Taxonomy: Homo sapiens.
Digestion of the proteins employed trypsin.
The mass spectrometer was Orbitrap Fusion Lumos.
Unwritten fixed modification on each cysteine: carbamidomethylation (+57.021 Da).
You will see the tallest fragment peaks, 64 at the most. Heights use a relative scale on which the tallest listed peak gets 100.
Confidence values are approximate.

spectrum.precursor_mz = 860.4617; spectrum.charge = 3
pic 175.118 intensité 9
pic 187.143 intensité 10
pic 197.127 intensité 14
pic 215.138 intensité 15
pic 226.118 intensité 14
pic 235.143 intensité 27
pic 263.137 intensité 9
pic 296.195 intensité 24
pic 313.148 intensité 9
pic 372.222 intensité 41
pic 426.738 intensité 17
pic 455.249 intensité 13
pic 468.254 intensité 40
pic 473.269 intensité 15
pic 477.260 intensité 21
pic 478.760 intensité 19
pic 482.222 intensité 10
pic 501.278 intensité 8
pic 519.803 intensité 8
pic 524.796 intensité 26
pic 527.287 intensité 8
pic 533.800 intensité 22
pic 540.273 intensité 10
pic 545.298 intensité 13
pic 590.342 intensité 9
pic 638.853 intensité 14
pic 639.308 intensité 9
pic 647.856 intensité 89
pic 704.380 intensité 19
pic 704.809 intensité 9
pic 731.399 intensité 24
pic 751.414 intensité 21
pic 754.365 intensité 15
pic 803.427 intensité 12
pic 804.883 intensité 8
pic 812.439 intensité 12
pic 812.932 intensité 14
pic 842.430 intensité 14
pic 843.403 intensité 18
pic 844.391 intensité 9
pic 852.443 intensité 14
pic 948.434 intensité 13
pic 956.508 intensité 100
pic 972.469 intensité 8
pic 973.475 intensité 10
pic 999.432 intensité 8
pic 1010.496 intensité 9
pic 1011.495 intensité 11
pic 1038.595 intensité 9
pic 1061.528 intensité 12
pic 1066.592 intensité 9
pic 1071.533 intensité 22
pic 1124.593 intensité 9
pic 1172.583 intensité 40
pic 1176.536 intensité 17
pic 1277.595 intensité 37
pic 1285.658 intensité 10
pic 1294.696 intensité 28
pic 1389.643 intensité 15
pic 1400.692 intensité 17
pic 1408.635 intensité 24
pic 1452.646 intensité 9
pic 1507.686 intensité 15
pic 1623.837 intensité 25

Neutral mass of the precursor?
2578.363 Da, found by subtracting 1.00728 from the m/z and multiplying the difference by 3.

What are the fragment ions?
956.508 [y_9], 647.856 [b_12^2], 1172.583 [y_11], 468.254 [b_9-H2O^2], 1294.696 [b_12], 524.796 [b_10-H2O^2], 1623.837 [b_15], 731.399 [y_7], 533.800 [b_10^2], 1071.533 [y_10], 477.260 [b_9^2], 751.414 [b_7], 478.760 [y_9^2], 1400.692 [y_13], 426.738 [b_8^2], 215.138 [int. TL], 852.443 [b_16-NH3^2], 638.853 [b_12-H2O^2], 226.118 [int. PQ], 197.127 [int. TL-H2O], 842.430 [y_8-NH3], 545.298 [y_5], 803.427 [b_15-H2O^2], 812.439 [b_15^2], 187.143 [int. TL-CO], 540.273 [int. PQSVQ], 1285.658 [y_12], 1038.595 [a_10], 1066.592 [b_10], 313.148 [int. PQS], 590.342 [b_11^2], 501.278 [b_5]

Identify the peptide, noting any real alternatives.
VASSRLHTTLLDITDPQSVQQAAK [99%]